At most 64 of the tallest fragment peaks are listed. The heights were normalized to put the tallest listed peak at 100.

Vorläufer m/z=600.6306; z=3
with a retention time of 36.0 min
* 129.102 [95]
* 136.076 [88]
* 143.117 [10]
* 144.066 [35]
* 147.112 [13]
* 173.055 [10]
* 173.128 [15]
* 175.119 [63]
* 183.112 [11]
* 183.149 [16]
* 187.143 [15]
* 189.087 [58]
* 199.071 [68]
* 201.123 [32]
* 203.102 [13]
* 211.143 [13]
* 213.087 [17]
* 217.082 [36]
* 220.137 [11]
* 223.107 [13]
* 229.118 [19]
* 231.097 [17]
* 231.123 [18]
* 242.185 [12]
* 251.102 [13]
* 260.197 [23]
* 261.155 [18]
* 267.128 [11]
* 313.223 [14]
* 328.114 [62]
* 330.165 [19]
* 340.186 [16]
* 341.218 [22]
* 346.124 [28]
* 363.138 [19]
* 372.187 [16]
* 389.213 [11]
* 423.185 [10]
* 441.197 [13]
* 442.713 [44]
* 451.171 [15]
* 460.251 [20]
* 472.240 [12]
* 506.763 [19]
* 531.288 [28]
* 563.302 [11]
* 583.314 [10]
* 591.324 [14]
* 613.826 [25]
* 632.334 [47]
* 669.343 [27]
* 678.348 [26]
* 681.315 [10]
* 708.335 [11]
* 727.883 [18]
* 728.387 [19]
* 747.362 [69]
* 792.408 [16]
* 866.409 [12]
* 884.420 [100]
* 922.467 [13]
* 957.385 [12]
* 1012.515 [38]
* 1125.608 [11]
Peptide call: DTEVETLKHDTAAVDR - confident
Elemental formula: C74H122N22O30
Backbone bonds with an ion: 13 of 15
Source protein: Protein zwilch homolog (ZWILCH, Q9H900)
Precursor neutral mass: 1798.870 Da
Stretches of unproven order: D1-T2, V14-D15
Peak assignments:
* 129.102 [95] [none]
* 136.076 [88] [none]
* 143.117 [10] [none]
* 144.066 [35] [none]
* 147.112 [13] [none]
* 173.055 [10] [none]
* 173.128 [15] [none]
* 175.119 [63] [y1]
* 183.112 [11] [none]
* 183.149 [16] [none]
* 187.143 [15] [none]
* 189.087 [58] [a2]
* 199.071 [68] [b2-H2O]
* 201.123 [32] [internal EV-CO]
* 203.102 [13] [internal TE-CO]
* 211.143 [13] [none]
* 213.087 [17] [internal TE-H2O]
* 217.082 [36] [b2]
* 220.137 [11] [none]
* 223.107 [13] [none]
* 229.118 [19] [internal EV]
* 231.097 [17] [internal TE]
* 231.123 [18] [none]
* 242.185 [12] [internal LK]
* 251.102 [13] [none]
* 260.197 [23] [none]
* 261.155 [18] [none]
* 267.128 [11] [none]
* 313.223 [14] [none]
* 328.114 [62] [b3-H2O]
* 330.165 [19] [internal TEV]
* 340.186 [16] [none]
* 341.218 [22] [none]
* 346.124 [28] [b3]
* 363.138 [19] [none]
* 372.187 [16] [y3-NH3]
* 389.213 [11] [y3]
* 423.185 [10] [none]
* 441.197 [13] [none]
* 442.713 [44] [y8++]
* 451.171 [15] [none]
* 460.251 [20] [y4]
* 472.240 [12] [none]
* 506.763 [19] [y9++]
* 531.288 [28] [y5]
* 563.302 [11] [y10++]
* 583.314 [10] [none]
* 591.324 [14] [none]
* 613.826 [25] [y11++]
* 632.334 [47] [y6]
* 669.343 [27] [y12-H2O++]
* 678.348 [26] [y12++]
* 681.315 [10] [none]
* 708.335 [11] [none]
* 727.883 [18] [y13++]
* 728.387 [19] [y13++ iso1]
* 747.362 [69] [y7]
* 792.408 [16] [y14++]
* 866.409 [12] [y8-H2O]
* 884.420 [100] [y8]
* 922.467 [13] [none]
* 957.385 [12] [none]
* 1012.515 [38] [y9]
* 1125.608 [11] [y10]

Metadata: The sample was taken from Homo sapiens. Recorded for this sample: clinical group: histologically normal; time: fetal; material: ovary; extract: basic reversed-phase peptide fractionation; method: basic reversed-phase fractionation, LTQ Orbitrap Elite; fraction: 10. The proteins had been digested by trypsin. Fragmentation: HCD.